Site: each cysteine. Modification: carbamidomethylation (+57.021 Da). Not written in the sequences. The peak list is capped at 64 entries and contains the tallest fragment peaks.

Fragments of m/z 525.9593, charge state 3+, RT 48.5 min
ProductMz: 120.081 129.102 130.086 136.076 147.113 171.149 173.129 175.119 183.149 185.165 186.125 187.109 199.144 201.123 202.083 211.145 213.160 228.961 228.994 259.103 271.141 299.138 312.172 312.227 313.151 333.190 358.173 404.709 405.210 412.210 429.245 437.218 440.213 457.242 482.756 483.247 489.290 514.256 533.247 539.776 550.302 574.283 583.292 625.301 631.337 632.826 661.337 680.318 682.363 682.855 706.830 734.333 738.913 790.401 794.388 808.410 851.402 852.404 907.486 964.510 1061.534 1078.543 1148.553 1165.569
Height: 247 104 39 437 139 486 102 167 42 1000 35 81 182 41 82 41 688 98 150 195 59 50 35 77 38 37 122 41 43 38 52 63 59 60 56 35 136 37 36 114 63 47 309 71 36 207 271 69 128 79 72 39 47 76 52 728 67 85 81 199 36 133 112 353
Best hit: VLVVSNGVFGDRWK (99%)
PTMs: none
Elemental formula: C73H114N20O19
Calculated mass: 1574.8569 Da
Precursor error: -0.5 ppm
Share of listed intensity explained: 74%
Bonds covered: 12 of 13
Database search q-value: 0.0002
Measured neutral mass: 1574.856 Da
Order not shown by the fragments: G10-D11
Fragment annotation:
a2: 185.17
y6: 808.41
b2: 213.16
VV-CO internal: 171.15
y10: 1165.57
y10^2: 583.29
y5: 661.34
F immonium: 120.08
y11^2: 632.83
y8: 964.51
SNG internal: 259.10
VV internal: 199.14
y1: 147.11
y3: 489.29
y9: 1078.54
y12^2: 682.36
VSNG internal: 358.17
y9^2: 539.78
y10-NH3: 1148.55
y1-H2O: 129.10
SN internal: 202.08
y7: 907.49
VS internal: 187.11
b3: 312.23
y6-H2O: 790.40
NGV internal: 271.14
y8^2: 482.76
y13^2: 738.91
y10-H2O^2: 574.28
y6^2: 404.71
y1-NH3: 130.09
y2: 333.19
y9-NH3: 1061.53

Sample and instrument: Experimental condition: organism: Metallosphaera javensis and Candidatus Micrarchaeota ARM-1; material: whole cells; treatment: co-culture with symbiont ARM-1. Enzymatic digestion was performed using trypsin. The peptide ions were fragmented by HCD; the mass spectrometer was Orbitrap Exploris 480.